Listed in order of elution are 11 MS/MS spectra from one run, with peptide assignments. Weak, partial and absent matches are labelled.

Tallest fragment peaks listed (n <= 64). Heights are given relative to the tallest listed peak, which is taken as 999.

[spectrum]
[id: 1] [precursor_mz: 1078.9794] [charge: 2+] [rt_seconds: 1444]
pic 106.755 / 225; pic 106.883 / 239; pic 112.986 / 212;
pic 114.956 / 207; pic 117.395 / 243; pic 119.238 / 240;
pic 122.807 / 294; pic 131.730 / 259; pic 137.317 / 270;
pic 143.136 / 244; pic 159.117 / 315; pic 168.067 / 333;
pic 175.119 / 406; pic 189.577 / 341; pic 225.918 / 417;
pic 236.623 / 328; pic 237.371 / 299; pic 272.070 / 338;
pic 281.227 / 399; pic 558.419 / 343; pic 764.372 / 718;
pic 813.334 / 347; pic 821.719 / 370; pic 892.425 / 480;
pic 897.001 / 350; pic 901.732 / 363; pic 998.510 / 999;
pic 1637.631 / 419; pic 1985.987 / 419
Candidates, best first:
- [-17.0265]-QC[+57.0215]C[+57.0215]NNTVWIYM[+15.9949]M[+15.9949]PLRR 60%
Annotation: 175.119 = y1, 998.510 = y7, 272.070 = b2

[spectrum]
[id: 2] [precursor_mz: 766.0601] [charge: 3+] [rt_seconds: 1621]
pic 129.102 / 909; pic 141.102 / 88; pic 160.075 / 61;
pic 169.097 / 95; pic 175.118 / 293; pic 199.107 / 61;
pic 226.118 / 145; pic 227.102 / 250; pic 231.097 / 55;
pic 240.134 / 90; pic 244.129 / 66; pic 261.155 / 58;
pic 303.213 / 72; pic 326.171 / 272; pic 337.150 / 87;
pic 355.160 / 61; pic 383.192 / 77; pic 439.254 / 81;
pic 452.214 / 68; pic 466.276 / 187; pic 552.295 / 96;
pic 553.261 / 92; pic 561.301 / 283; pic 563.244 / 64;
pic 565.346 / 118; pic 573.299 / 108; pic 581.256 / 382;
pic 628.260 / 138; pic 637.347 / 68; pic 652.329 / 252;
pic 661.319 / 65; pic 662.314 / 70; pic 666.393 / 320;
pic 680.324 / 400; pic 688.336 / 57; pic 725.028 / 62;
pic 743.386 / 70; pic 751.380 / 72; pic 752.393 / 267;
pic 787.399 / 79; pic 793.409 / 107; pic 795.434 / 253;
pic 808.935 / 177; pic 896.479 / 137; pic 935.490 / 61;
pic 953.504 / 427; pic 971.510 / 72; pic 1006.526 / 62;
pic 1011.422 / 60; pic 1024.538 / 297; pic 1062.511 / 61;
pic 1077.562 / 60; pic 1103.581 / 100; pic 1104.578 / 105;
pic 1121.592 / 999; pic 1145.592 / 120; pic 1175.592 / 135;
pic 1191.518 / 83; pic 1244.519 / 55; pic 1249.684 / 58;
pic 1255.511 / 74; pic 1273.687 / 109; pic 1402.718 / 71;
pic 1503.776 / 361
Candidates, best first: no peptide assigned

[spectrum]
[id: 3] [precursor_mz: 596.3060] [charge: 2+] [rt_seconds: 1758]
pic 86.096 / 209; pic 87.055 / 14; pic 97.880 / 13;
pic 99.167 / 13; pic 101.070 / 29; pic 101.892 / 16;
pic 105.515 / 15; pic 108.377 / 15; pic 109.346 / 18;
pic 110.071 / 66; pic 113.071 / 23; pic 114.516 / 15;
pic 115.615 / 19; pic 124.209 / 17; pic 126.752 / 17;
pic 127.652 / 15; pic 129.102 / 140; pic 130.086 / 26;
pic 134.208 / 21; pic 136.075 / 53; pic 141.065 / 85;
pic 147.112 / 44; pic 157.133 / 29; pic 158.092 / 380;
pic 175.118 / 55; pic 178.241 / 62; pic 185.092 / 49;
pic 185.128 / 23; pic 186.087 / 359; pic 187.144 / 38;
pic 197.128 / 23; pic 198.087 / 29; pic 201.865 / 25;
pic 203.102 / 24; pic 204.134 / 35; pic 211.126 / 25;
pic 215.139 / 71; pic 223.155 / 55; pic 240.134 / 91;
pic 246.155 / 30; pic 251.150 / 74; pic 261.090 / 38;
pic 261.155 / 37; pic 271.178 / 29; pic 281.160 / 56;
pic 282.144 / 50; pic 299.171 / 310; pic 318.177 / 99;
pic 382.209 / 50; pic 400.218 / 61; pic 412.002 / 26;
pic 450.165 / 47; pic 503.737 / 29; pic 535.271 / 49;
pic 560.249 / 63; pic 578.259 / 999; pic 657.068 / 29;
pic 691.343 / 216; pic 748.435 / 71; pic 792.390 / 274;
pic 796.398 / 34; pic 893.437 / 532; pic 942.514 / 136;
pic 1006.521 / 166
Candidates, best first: no peptide assigned

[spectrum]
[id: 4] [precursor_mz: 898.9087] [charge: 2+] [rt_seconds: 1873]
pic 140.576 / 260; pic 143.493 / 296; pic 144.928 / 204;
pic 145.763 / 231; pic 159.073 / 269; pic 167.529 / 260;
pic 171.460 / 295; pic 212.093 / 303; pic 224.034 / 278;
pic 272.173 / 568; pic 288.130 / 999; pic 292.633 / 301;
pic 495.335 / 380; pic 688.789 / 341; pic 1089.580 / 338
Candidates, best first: no peptide assigned

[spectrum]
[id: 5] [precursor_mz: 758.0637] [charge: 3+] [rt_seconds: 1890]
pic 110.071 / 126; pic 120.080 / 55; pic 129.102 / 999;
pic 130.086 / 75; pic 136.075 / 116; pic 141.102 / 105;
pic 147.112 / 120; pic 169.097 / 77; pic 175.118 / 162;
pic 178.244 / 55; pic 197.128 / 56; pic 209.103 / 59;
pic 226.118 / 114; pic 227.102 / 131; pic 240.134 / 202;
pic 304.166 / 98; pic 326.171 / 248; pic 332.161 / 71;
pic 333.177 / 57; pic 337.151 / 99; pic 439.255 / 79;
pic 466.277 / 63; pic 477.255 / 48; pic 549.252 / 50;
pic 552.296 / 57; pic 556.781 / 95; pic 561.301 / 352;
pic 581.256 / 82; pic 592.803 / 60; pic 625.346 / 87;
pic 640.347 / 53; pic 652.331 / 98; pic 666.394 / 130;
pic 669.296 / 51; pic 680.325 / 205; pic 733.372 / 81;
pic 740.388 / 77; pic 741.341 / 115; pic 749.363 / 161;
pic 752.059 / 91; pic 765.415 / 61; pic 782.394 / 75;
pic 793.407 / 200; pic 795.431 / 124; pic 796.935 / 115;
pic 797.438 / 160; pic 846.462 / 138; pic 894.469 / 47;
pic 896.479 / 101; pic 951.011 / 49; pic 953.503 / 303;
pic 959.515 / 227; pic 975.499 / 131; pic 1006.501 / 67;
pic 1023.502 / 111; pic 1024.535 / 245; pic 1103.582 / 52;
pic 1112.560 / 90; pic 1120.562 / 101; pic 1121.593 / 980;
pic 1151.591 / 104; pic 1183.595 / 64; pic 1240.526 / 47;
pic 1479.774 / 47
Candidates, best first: not identified

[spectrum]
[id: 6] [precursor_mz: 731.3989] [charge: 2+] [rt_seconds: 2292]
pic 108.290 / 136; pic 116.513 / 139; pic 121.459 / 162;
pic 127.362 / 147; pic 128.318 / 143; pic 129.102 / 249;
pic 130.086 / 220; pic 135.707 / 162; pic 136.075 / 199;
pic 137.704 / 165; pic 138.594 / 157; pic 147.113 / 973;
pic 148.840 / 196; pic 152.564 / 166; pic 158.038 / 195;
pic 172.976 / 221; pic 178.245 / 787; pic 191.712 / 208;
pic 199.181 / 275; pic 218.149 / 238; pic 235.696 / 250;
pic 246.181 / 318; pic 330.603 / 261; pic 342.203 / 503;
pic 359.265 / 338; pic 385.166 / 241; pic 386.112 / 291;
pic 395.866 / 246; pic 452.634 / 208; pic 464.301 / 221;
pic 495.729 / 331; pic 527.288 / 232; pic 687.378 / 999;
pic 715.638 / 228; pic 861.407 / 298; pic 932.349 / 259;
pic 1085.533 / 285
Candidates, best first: no confident match

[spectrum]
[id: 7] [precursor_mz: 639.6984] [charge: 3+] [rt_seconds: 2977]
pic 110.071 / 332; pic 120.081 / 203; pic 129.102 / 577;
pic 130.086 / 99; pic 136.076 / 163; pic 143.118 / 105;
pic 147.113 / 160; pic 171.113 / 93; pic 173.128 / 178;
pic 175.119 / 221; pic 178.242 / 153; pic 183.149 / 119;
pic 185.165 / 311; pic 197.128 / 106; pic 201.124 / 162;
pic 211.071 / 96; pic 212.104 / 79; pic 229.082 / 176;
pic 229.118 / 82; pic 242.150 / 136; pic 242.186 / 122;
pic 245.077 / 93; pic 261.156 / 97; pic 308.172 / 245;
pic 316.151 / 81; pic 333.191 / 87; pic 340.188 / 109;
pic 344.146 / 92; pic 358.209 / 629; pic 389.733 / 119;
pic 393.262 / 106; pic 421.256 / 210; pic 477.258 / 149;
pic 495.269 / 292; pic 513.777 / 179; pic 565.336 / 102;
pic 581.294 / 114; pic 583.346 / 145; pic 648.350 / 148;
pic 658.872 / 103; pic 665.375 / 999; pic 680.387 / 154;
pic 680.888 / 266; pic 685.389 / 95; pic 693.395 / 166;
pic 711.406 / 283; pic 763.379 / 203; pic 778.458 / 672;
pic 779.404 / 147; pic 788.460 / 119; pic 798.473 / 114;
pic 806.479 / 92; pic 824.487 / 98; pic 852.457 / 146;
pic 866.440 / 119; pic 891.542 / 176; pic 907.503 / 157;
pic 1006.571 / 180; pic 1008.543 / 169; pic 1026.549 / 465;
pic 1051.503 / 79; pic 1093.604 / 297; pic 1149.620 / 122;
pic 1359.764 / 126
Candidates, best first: no reliable match

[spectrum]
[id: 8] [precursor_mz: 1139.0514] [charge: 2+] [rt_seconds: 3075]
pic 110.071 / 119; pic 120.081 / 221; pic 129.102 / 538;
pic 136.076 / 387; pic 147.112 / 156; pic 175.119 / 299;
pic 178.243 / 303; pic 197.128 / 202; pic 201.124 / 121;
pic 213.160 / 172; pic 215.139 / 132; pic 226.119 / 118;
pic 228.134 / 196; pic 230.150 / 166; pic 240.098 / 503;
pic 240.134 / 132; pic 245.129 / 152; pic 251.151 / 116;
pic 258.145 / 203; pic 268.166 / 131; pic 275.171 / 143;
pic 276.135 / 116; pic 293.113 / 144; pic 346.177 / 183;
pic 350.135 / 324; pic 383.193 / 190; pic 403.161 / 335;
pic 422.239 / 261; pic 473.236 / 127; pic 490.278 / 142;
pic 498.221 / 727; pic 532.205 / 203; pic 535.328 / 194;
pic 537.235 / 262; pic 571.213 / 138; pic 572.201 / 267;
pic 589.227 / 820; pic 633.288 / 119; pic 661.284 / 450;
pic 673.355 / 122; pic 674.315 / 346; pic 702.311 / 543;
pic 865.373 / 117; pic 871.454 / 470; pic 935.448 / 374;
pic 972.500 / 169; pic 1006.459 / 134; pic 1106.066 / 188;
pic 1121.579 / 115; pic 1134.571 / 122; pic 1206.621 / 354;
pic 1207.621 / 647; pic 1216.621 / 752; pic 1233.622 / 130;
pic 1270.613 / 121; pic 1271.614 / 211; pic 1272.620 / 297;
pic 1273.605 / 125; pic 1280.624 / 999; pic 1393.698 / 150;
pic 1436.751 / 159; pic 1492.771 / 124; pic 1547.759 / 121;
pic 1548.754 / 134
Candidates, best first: unidentified

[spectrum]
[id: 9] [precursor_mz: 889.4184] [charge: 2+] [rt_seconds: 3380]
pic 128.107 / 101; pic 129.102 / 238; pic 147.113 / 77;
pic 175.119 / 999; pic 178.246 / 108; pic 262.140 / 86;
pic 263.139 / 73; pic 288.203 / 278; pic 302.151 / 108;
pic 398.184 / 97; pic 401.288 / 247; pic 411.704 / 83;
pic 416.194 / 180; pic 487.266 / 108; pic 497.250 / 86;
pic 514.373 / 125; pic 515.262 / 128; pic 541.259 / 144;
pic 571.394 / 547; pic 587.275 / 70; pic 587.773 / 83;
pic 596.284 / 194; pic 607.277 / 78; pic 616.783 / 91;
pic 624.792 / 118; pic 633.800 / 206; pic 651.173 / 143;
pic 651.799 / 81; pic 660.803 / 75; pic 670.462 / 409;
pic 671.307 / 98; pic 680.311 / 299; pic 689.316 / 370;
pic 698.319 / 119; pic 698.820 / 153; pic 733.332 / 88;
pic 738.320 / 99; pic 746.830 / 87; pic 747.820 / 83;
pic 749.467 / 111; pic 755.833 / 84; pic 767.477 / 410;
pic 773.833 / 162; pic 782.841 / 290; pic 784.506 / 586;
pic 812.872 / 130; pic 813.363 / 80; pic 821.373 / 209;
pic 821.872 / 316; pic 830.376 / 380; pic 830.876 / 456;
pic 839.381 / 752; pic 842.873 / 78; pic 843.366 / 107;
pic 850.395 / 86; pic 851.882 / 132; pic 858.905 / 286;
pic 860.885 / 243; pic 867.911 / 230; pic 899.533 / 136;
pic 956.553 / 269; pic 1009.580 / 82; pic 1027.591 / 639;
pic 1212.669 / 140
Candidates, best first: no reliable match

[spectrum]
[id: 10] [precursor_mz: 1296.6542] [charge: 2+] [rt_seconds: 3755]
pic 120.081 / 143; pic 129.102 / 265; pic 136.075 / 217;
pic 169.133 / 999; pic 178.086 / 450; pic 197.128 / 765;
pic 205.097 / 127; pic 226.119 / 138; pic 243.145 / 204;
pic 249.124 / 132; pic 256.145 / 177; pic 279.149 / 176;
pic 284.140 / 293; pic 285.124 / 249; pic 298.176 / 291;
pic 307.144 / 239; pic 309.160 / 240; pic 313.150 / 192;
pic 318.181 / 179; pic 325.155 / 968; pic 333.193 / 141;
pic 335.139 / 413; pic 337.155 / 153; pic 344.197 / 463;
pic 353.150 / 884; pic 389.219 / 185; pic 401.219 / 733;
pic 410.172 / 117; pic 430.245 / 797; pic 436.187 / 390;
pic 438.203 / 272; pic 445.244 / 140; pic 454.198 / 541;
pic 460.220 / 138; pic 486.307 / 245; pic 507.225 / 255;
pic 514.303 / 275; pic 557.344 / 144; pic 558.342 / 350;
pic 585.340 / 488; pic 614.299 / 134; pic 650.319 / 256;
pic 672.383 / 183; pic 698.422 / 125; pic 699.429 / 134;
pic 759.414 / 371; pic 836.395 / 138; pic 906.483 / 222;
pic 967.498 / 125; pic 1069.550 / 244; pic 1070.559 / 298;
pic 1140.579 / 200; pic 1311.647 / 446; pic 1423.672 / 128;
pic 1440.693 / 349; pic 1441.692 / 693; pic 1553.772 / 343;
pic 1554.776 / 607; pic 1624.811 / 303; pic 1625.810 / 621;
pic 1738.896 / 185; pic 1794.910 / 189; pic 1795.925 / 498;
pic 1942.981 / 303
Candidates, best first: no reliable match

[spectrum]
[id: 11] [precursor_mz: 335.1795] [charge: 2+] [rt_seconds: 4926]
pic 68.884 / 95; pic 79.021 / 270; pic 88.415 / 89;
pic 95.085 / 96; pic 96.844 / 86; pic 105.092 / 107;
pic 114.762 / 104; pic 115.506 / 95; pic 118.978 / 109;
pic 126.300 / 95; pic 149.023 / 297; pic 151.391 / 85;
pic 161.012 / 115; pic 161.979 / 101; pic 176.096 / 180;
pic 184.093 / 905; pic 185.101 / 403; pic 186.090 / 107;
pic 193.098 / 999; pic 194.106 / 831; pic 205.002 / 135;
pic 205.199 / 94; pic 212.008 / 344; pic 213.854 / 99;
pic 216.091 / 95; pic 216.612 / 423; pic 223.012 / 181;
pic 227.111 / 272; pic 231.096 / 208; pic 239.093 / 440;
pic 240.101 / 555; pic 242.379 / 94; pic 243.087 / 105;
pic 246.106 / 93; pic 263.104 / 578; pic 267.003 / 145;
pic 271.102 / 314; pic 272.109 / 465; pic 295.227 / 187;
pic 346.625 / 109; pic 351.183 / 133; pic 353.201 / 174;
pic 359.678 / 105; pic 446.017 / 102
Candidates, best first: none found

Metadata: Source species: Prevotella intermedia ATCC 25611 = DSM 20706. The sample: strain: ATCC 25611; medium: brain-heart infusion and tryptic soy broth with hemin, vitamin K and cysteine; time: 24 h growth. Protein digestion was performed with trypsin. Run on Orbitrap Fusion Lumos.